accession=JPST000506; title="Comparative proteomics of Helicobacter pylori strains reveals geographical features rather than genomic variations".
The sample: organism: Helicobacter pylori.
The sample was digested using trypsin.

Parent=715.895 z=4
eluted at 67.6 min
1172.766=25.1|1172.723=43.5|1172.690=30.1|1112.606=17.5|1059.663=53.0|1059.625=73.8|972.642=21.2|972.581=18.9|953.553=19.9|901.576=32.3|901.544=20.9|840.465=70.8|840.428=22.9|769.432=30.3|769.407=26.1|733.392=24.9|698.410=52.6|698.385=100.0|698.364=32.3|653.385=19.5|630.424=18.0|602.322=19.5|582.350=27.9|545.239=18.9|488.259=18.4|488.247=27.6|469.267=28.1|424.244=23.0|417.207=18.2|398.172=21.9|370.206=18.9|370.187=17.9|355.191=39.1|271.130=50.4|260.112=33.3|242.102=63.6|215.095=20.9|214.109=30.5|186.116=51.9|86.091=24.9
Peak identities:
y5: 488.26
y7: 698.39
y8: 769.43
y9: 840.47
y10: 953.55
b4: 370.21
b5: 469.27
b6: 582.35
b7: 653.39
Best hit: (cam)-GVGVVIAPWNFPVGISVGTIAAPLAAGNR [doubtful, 30%]